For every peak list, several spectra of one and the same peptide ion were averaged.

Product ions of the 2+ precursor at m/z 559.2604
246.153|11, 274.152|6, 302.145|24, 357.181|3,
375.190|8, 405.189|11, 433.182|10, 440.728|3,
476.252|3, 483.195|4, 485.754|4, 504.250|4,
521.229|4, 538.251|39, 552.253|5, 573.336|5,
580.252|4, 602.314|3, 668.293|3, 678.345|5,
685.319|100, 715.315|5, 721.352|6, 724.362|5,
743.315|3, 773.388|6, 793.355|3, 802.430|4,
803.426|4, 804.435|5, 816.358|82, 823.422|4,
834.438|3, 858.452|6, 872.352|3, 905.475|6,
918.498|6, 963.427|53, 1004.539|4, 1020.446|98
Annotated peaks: 246.153 y2, 375.190 y3, 538.251 y4, 685.319 y5, 816.358 y6, 963.427 y7, 1020.446 y8, 302.145 b3, 433.182 b4, 580.252 b5, 743.315 b6, 872.352 b7, 357.181 y3-H2O, 521.229 y4-NH3, 668.293 y5-NH3, 274.152 a3, 405.189 a4, 552.253 a5, 715.315 a6, 483.195 int GFMF
Assignment: PGFMFYEAR (firm, 99%)
PTMs: none
Monoisotopic mass: 1116.5063 Da
Explained intensity: 84%
Bonds covered: 7 of 8
Residues the ladder does not order: A8-R9

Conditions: Organism: Zea mays. Method used for fragmentation: CID.